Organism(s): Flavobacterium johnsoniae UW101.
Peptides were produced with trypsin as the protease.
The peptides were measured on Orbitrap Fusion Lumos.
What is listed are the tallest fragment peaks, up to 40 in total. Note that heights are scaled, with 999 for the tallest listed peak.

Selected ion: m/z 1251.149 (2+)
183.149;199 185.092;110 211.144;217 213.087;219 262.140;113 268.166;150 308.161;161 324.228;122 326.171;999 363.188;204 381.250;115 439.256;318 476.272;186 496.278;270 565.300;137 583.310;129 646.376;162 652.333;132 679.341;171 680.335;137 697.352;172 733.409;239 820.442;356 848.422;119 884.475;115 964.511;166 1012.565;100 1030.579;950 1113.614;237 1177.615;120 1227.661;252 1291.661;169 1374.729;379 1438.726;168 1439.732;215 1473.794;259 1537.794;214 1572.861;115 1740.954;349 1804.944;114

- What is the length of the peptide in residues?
  Peptide length = 24 residues.

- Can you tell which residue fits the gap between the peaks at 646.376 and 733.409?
  A difference of 87.033 is observed; it matches serine (S), residue mass 87.032.

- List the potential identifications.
  DPLLGSNPAVVFNM(ox)PLSSGLLTDK [confident, 99%]

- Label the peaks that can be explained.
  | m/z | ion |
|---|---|
| 326.171 | b3+ |
| 1030.579 | y10+ |
| 1374.729 | y13-CH4SO+ |
| 820.442 | y8+ |
| 1740.954 | y17-CH4SO+ |
| 439.256 | b4+ |
| 496.278 | b5+ |
| 1473.794 | y14-CH4SO+ |
| 1227.661 | y12-CH4SO+ |
| 733.409 | y7+ |
| 1113.614 | y11-CH4SO+ |
| 213.087 | b2+ |
| 211.144 | internal PL |
| 1439.732 | y13+ isotope |
| 1537.794 | y14+ |
| 363.188 | y3+ |
| 183.149 | internal PL-CO |
| 476.272 | y4+ |
| 697.352 | b7+ |
| 679.341 | b7-H2O+ |
| 1291.661 | y12+ |
| 1438.726 | y13+ |
| 964.511 | b10+ |
| 646.376 | y6+ |
| 308.161 | b3-H2O+ |
| 268.166 | internal PAV |
| 565.300 | b6-H2O+ |
| 583.310 | b6+ |
| 324.228 | internal PLL |
| 1177.615 | y11+ |
| 848.422 | b9-NH3+ |
| 381.250 | internal PLLG |
| 1572.861 | y15-CH4SO+ |
| 1804.944 | y17+ |
| 262.140 | y2+ |
| 185.092 | a2+ |
| 1012.565 | y10-H2O+ |

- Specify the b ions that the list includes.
  b2, b3, b4, b5, b6, b7 and b10.